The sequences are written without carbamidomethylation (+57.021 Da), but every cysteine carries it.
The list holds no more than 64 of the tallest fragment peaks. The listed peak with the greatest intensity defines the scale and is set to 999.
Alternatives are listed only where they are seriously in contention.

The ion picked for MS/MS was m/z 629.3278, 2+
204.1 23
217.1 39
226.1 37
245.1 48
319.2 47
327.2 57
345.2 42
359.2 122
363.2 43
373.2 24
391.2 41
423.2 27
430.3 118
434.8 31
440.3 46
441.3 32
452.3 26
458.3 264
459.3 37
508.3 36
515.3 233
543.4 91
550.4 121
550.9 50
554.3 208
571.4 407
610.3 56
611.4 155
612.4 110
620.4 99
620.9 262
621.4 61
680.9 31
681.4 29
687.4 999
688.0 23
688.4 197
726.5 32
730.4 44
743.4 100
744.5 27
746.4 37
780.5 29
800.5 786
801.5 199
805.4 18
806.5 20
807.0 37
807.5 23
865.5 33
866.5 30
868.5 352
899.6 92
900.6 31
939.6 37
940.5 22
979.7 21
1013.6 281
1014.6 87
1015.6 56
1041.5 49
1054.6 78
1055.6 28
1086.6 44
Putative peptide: IMNVLGDPVDGK, almost certain
Mods: none | Elemental formula: C54H92N14O18S | Theoretical neutral mass: 1256.6435 Da | Explained intensity: 70% | Backbone bonds with an ion: 7 of 11 | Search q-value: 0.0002 | Protein match: ATP synthase subunit beta (atpD, A0A1E7YWP9) | Location: 94-105 | Protein's organism: Acidithiobacillus caldus | Stretches of unproven order: I1-M2, G6-D7, P8-V9, G11-K12
Assigned peaks: 204.1 [y2]; 217.1 [a2]; 245.1 [b2]; 319.2 [y3]; 359.2 [b3]; 430.3 [a4]; 440.3 [b4-H2O]; 458.3 [b4]; 459.3 [b4 M+1]; 515.3 [y5]; 543.4 [a5]; 554.3 [b5-NH3]; 571.4 [b5]; 610.3 [b6-H2O]; 611.4 [b6-NH3]; 620.4 [precursor-H2O 2+]; 687.4 [y7]; 726.5 [b7-NH3]; 743.4 [b7]; 744.5 [b7 M+1]; 800.5 [y8]; 801.5 [y8 M+1]; 899.6 [y9]; 900.6 [y9 M+1]; 939.6 [b9]; 940.5 [b9 M+1]; 1013.6 [y10]; 1014.6 [y10 M+1]; 1054.6 [b10]; 1055.6 [b10 M+1]

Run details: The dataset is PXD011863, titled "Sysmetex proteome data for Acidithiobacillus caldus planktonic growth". This sample is of Acidithiobacillus caldus origin. Recorded for this sample: material: planktonic cells. Proteolysis: trypsin. These spectra were measured on LTQ Orbitrap Elite. Fragments were measured at unit resolution, so match them within 0.5 m/z.